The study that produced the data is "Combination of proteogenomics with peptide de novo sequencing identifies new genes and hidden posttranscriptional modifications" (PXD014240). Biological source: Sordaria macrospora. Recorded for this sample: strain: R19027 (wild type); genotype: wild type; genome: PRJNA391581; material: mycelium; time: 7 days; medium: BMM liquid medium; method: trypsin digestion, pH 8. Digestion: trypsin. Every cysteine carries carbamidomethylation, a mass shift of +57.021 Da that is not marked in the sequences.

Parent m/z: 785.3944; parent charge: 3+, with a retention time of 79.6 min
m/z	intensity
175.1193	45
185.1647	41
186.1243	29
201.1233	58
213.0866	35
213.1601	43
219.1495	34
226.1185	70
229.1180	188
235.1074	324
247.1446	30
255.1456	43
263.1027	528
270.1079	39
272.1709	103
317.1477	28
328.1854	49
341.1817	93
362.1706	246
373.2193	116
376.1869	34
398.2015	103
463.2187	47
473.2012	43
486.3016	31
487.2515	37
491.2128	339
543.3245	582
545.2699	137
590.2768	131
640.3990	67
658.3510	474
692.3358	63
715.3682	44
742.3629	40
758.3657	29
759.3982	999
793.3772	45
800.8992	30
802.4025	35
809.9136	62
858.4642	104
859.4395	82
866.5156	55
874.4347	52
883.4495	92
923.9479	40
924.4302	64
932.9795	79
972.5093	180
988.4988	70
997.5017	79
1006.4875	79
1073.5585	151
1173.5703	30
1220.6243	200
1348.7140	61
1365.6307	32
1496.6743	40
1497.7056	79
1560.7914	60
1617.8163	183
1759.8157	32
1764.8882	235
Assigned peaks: 175.1193 is y1, 272.1709 is y2, 373.2193 is y3, 486.3016 is y4, 543.3245 is y5, 658.3510 is y6, 759.3982 is y7, 858.4642 is y8, 972.5093 is y9, 1073.5585 is y10, 1220.6243 is y11, 1348.7140 is y12, 1560.7914 is y14, 1617.8163 is y15, 1764.8882 is y16, 263.1027 is b2, 362.1706 is b3, 491.2128 is b4, 590.2768 is b5, 255.1456 is y2-NH3, 800.8992 is y15-NH3^2+, 874.4347 is y16-NH3^2+, 988.4988 is y18-NH3^2+, 473.2012 is b4-H2O, 1365.6307 is b12-NH3, 235.1074 is a2, 463.2187 is a4, 201.1233 is VT internal, 213.0866 is PD internal, 219.1495 is FV-CO internal, 229.1180 is VE internal, 247.1446 is FV internal, 270.1079 is GPD internal, 328.1854 is VEV internal, 341.1817 is PDK internal, 376.1869 is FVE internal, 398.2015 is GPDK internal
Rank 1: DFVEVFGPDKFTNVTN(deam)GITPR 0.99
PTMs: deamidation on N16 | Matched intensity: 80%